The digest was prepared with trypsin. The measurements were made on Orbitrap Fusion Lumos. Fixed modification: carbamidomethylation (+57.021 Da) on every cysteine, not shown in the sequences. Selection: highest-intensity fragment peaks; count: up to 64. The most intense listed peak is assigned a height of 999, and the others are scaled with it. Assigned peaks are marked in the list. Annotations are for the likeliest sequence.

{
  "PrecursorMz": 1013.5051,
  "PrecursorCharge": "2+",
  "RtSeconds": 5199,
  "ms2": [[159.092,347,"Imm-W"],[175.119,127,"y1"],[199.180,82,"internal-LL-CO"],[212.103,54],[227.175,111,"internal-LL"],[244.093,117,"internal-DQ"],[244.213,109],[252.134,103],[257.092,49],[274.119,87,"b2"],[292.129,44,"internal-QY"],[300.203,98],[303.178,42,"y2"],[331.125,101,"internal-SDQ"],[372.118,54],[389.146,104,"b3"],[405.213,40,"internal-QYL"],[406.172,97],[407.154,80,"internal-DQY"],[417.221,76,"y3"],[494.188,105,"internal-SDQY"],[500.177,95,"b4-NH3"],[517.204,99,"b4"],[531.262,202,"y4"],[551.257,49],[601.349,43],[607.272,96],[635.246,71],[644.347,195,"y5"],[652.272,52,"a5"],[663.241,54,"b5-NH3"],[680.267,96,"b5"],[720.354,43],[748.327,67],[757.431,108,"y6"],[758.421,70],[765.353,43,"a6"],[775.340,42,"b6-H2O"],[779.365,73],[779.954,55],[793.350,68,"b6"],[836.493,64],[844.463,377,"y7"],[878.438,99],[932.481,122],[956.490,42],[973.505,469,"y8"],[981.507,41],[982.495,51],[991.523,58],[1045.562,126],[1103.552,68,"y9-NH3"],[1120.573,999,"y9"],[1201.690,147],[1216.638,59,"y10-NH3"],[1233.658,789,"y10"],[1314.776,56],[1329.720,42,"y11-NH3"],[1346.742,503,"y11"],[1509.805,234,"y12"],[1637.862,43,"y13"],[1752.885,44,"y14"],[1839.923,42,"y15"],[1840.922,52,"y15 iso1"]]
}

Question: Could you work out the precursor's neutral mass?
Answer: 2024.996 Da, from (m/z − 1.00728) × 2.

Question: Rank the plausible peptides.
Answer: WSDQYLLFESLLNNQR (confidence 0.99)